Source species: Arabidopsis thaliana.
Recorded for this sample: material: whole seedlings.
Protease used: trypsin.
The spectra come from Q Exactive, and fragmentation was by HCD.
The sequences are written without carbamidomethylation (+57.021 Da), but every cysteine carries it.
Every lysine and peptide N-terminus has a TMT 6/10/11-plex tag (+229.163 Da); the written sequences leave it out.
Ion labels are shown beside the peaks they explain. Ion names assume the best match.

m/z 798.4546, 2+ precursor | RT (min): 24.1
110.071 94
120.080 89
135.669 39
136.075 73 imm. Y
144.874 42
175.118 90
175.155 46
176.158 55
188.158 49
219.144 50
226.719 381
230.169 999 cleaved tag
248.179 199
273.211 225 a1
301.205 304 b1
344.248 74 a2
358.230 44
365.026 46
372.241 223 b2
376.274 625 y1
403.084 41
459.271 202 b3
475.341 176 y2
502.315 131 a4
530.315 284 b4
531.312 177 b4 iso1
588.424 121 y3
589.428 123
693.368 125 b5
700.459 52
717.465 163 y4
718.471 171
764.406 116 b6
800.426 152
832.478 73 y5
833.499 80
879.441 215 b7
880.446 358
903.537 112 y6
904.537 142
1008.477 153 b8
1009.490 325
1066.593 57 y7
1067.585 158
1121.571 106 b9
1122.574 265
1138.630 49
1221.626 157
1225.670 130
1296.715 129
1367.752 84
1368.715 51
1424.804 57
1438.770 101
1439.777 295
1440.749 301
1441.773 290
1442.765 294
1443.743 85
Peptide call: AASAYADELVK, 99%
Modifications: only the fixed ones; Molecular formula: C66[13C]8H120N14[15N]2O22; Theoretical neutral mass: 1594.8972 Da; Precursor mass error: -1.6 ppm; Matched intensity: 48%; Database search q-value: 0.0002; Precursor neutral mass: 1594.895 Da; Residues whose order the peaks leave open: none